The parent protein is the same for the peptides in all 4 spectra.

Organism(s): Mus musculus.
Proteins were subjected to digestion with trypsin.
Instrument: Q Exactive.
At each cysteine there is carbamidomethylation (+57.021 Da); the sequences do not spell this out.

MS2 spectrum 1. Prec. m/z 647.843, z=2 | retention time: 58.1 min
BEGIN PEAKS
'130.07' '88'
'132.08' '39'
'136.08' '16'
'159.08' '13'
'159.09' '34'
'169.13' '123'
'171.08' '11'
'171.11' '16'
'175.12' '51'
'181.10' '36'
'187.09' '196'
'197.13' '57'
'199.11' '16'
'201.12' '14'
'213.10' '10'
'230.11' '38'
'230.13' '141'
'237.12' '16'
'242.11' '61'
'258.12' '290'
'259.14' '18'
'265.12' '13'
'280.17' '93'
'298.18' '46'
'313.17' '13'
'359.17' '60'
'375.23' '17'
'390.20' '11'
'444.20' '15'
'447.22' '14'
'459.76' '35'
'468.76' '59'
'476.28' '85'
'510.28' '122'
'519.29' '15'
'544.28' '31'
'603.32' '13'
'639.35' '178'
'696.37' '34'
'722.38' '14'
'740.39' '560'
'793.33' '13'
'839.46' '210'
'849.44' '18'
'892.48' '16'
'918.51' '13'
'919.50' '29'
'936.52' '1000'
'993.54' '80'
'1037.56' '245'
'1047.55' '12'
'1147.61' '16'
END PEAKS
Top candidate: AWTPVTYTVTR
How sure: 99%
Interpreted peaks: y(1) at 175.12, y(3) at 375.23, y(4) at 476.28, y(5) at 639.35, y(6) at 740.39, y(7) at 839.46, y(8) at 936.52, y(8)^2+ at 468.76, y(9) at 1037.56, y(9)^2+ at 519.29, b(2) at 258.12, b(3) at 359.17, y(2)-NH3 at 259.14, y(6)-H2O at 722.38, y(8)-H2O at 918.51, y(8)-NH3 at 919.50, y(8)-H2O^2+ at 459.76, y(9)-H2O^2+ at 510.28, y(10)-H2O^2+ at 603.32, a(2) at 230.13, int PV-CO at 169.13, int TP-CO at 171.11, int TP-H2O at 181.10, int PV at 197.13, int TP at 199.11, int VT at 201.12, int TY-CO at 237.12, int TY at 265.12, int TPV-H2O at 280.17, int TPV at 298.18, imm Y at 136.08, imm W at 159.09

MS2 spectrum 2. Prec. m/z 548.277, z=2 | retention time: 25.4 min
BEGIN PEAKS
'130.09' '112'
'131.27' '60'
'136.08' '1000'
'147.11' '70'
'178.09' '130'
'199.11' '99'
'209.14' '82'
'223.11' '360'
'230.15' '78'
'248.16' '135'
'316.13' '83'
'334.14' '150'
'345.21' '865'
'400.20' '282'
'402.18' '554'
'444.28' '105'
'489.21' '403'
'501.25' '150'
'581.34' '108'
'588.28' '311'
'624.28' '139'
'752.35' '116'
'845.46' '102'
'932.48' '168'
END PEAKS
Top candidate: YSTYHVPTK
How sure: 99%
Interpreted peaks: y(1) at 147.11, y(2) at 248.16, y(3) at 345.21, y(4) at 444.28, y(5) at 581.34, y(7) at 845.46, y(8) at 932.48, y(1)-NH3 at 130.09, y(2)-H2O at 230.15, b(3)-H2O at 334.14, a(2) at 223.11, int PT at 199.11, int YHV at 400.20, int TYH at 402.18, int STYH at 489.21, int TYHV at 501.25, imm Y at 136.08

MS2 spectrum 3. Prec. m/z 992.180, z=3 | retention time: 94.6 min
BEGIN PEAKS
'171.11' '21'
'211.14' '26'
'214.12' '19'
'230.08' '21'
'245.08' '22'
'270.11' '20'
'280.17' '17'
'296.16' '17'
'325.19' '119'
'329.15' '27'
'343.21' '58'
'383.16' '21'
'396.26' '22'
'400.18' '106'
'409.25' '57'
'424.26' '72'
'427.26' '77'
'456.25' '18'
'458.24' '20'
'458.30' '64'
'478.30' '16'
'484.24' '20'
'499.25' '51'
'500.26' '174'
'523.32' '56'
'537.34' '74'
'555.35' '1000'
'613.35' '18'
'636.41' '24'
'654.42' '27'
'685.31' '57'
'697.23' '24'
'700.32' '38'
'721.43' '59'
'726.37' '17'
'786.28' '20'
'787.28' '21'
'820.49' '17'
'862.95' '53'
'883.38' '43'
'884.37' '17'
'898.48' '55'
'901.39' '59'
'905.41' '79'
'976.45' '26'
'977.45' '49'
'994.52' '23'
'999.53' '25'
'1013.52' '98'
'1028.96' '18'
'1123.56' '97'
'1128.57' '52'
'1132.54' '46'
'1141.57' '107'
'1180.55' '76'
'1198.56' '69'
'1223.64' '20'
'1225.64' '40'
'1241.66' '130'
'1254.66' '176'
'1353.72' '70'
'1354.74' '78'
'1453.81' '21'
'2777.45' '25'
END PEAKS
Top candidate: AVNDVGESEPSLPLNVVIQDDEVPPTIK
How sure: 99%
Interpreted peaks: y(4) at 458.30, y(5) at 555.35, y(6) at 654.42, y(8) at 898.48, y(9) at 1013.52, y(10) at 1141.57, y(11) at 1254.66, y(12) at 1353.72, b(2) at 171.11, b(4) at 400.18, b(5) at 499.25, b(7) at 685.31, b(9) at 901.39, b(12) at 1198.56, y(5)-H2O at 537.34, y(6)-H2O at 636.41, y(10)-H2O at 1123.56, b(4)-NH3 at 383.16, b(9)-H2O at 883.38, b(9)-NH3 at 884.37, b(12)-H2O at 1180.55, int LP at 211.14, int VN at 214.12, int ND at 230.08, int DE at 245.08, int PPT at 296.16, int PLN at 325.19, int VND at 329.15, int PPTI at 409.25, int PLNV at 424.26, int VIQD at 456.25, int PLNVV at 523.32, y(12) isotope at 1354.74

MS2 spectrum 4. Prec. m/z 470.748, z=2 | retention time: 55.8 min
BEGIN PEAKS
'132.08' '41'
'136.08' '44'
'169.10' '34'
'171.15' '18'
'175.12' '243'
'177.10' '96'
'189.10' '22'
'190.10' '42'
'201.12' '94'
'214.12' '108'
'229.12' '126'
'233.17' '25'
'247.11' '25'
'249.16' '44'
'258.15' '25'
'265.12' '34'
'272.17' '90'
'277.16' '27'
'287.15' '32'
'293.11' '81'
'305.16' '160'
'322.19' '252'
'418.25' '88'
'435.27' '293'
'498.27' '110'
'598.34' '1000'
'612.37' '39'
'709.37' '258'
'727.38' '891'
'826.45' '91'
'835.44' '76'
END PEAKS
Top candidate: GGVEYLFR
How sure: 99%
Interpreted peaks: y(1) at 175.12, y(2) at 322.19, y(3) at 435.27, y(4) at 598.34, y(5) at 727.38, y(6) at 826.45, b(3) at 214.12, y(2)-NH3 at 305.16, y(3)-NH3 at 418.25, y(5)-H2O at 709.37, int VE-CO at 201.12, int VE at 229.12, int YL-CO at 249.16, int EY-CO at 265.12, int YL at 277.16, int EY at 293.11, imm Y at 136.08

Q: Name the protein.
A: Titin (Ttn, A2ASS6).